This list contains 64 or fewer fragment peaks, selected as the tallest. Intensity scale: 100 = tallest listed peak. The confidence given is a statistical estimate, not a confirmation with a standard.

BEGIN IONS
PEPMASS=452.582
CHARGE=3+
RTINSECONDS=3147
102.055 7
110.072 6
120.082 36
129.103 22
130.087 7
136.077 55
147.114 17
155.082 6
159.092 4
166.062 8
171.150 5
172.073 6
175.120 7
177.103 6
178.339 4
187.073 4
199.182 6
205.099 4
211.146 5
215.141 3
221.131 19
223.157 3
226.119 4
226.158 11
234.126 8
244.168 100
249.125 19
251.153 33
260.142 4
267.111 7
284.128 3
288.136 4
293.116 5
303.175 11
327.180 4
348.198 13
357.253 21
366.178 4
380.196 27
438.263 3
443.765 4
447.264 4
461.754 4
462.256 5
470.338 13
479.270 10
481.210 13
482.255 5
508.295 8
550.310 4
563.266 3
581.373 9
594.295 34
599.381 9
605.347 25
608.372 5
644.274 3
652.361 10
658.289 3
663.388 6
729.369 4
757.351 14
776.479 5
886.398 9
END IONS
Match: IHEVDYEILPK (very high)
Share of listed intensity explained: 60%
Fragment ions:
147.114 → y1
244.168 → y2
357.253 → y3
470.338 → y4
599.381 → y5
251.153 → b2
380.196 → b3
479.270 → b4
594.295 → b5
757.351 → b6
886.398 → b7
129.103 → y1-18
130.087 → y1-17
226.158 → y2-18
581.373 → y5-18
223.157 → a2
211.146 → internal-LP
267.111 → internal-HE
293.116 → internal-YE
366.178 → internal-HEV
481.210 → internal-HEVD
102.055 → Imm-E
110.072 → Imm-H
136.077 → Imm-Y

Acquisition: Digestion of the proteins employed trypsin. MS2 spectra: HCD, acquired on Orbitrap Fusion Lumos.